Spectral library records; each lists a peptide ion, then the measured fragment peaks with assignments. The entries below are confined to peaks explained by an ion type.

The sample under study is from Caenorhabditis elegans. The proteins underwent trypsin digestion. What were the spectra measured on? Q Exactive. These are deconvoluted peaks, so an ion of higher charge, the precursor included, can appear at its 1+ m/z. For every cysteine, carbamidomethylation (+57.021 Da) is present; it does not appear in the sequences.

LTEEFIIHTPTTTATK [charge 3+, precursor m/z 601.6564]
147.112: 386 [y1]
187.144: 999 [a2]
197.129: 358 [b2-H2O]
215.139: 790 [b2]
248.159: 370 [y2]
388.149: 128 [int(EEF-H2O)]
406.161: 337 [int(EEF)]
665.865: 264 [y12^2+]
719.392: 997 [y7]
730.399: 167 [y13^2+]
820.441: 373 [y8]
957.495: 755 [y9]
1070.582: 618 [y10]
P(correct): 99%

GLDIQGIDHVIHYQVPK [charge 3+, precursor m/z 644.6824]
143.118: 999 [a2]
147.112: 131 [y1]
171.113: 528 [b2]
201.123: 263 [int(LD-CO)]
214.154: 29 [int(IQ-CO)]
226.155: 164 [y2-H2O]
229.118: 84 [int(LD)]
242.150: 55 [int(IQ)]
244.166: 900 [y2]
253.093: 261 [int(DH)]
286.139: 680 [b3]
343.234: 78 [y3]
391.194: 170 [int(YQV)]
560.819: 37 [y9^2+]
758.407: 64 [y13-H2O^2+]
881.462: 209 [y15^2+]
884.500: 68 [y7]
1235.649: 48 [y10]
1405.756: 519 [y12]
1516.790: 306 [y13-NH3]
P(correct): 99%

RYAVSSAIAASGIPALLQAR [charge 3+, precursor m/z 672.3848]
169.097: 45 [int(PA)]
175.119: 103 [y1]
282.180: 14 [int(IPA)]
359.188: 68 [b7-H2O^2+]
374.216: 12 [y3]
487.296: 12 [y4]
495.772: 12 [b10^2+]
600.382: 37 [y5]
664.334: 15 [b6]
735.378: 271 [b7]
768.471: 999 [y7]
848.462: 276 [b8]
919.499: 257 [b9]
938.576: 95 [y9]
990.526: 10 [b10]
1025.609: 60 [y10]
1096.642: 12 [y11]
1134.594: 265 [b12]
1219.682: 45 [a13]
1247.681: 42 [b13]
P(correct): 99%